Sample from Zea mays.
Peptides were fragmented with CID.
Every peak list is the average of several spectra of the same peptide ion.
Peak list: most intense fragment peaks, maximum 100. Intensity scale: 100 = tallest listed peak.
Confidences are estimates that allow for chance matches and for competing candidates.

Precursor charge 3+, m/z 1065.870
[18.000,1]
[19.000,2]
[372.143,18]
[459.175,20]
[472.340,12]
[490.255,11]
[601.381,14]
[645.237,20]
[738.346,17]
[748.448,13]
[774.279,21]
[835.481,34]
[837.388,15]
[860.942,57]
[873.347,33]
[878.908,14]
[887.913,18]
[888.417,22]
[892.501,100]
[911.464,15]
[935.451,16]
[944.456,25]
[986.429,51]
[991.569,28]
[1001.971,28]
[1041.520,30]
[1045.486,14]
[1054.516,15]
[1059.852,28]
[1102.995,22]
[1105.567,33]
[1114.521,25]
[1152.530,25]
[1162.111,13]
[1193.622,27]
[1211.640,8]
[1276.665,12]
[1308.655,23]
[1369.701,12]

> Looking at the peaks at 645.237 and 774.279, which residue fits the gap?
They sit 129.042 apart, and that matches glutamate (E) (residue mass 129.043).

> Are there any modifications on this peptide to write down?
No modification to report.

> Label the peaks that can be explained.
* 892.50 = y_8
* 860.94 = y_16++
* 986.43 = b_10
* 835.48 = y_7
* 873.35 = b_9
* 1105.57 = y_20++
* 1041.52 = y_19++
* 991.57 = y_9
* 1001.97 = b_19++
* 1059.85 = precursor-H2O+++
* 1193.62 = y_11
* 944.46 = b_18++
* 1152.53 = b_22++
* 1114.52 = b_11
* 1308.66 = y_12
* 1103.00 = b_21++
* 888.42 = b_17++ iso1
* 774.28 = b_8
* 645.24 = b_7
* 459.18 = b_5
* 372.14 = b_4
* 887.91 = b_17++
* 738.35 = b_14++
* 935.45 = b_18-H2O++
* 911.46 = y_17++
* 837.39 = b_16++
* 601.38 = y_5
* 878.91 = b_17-H2O++
* 1045.49 = b_20++
* 1162.11 = y_21++
* 748.45 = y_6
* 472.34 = y_4
* 490.26 = internal KPYT
* 1211.64 = y_22++

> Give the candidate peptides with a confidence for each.
GQDASGEEVIKPYTPTTLDSDVGSFELVIK 99%

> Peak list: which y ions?
y4, y5, y6, y7, y8, y9, y11, y12, y16, y17, y19, y20, y21 and y22.

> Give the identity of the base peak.
Ion y_8 is the peak at m/z 892.501: the last 8 residues (GSFELVIK), charge 1+.

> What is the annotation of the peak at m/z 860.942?
The ion y_16++ gives the peak at m/z 860.942; it corresponds to the last 16 residues (PTTLDSDVGSFELVIK), charge 2+.

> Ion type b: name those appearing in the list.
b4, b5, b7, b8, b9, b10, b11, b14, b16, b17, b18, b19, b20, b21 and b22.